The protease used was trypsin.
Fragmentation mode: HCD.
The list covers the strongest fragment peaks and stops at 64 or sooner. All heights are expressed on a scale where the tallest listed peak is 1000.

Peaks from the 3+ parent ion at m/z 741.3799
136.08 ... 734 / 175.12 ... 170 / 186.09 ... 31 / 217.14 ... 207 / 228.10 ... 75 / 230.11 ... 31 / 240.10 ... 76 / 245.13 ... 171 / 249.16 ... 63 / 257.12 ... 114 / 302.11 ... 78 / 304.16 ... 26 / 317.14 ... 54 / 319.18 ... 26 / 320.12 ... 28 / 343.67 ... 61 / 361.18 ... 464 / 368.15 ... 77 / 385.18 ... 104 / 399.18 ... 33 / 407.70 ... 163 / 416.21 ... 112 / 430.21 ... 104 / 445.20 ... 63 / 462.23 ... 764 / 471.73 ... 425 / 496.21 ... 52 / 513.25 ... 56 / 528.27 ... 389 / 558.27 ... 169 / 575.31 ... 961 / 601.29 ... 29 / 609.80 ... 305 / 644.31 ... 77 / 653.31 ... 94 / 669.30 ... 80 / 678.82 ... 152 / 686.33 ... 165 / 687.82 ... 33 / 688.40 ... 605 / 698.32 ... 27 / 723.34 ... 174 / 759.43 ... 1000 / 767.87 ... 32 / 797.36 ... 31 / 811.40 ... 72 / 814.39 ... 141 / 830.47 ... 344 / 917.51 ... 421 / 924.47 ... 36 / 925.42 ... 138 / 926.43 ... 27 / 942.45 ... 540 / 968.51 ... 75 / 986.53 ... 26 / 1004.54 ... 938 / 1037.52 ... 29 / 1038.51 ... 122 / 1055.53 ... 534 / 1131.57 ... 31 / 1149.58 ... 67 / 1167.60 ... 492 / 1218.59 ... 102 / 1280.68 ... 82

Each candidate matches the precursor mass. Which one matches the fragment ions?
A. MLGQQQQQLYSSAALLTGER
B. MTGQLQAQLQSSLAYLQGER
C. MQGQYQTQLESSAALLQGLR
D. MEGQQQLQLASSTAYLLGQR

Select A (MLGQQQQQLYSSAALLTGER).

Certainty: confident, 99%
Assignments: y_1 +R at 175.12, y_2 +E at 304.16, y_3 +G at 361.18, y_4 +T at 462.23, y_5 +L at 575.31, y_6 +L at 688.40, y_7 +A at 759.43, y_8 +A at 830.47, y_9 +S at 917.51, y_10 +S at 1004.54, y_11 +Y at 1167.60, y_12 +L at 1280.68, b_2 +ML at 245.13, b_4 +GQ at 430.21, b_5 +Q at 558.27, b_6 +Q at 686.33, b_7 +Q at 814.39, b_8 +Q at 942.45, b_9 +L at 1055.53, b_10 +Y at 1218.59, y_4-NH3 at 445.20, y_10-H2O at 986.53, y_11-H2O at 1149.58, b_6-NH3 at 669.30, b_7-NH3 at 797.36, b_8-NH3 at 925.42, b_9-H2O at 1037.52, b_9-NH3 at 1038.51, a_2 at 217.14, int(GQ) at 186.09, int(SAA) at 230.11, int(QQ) at 257.12, int(SSAA) at 317.14, int(QQQ) at 385.18, imm(Y) at 136.08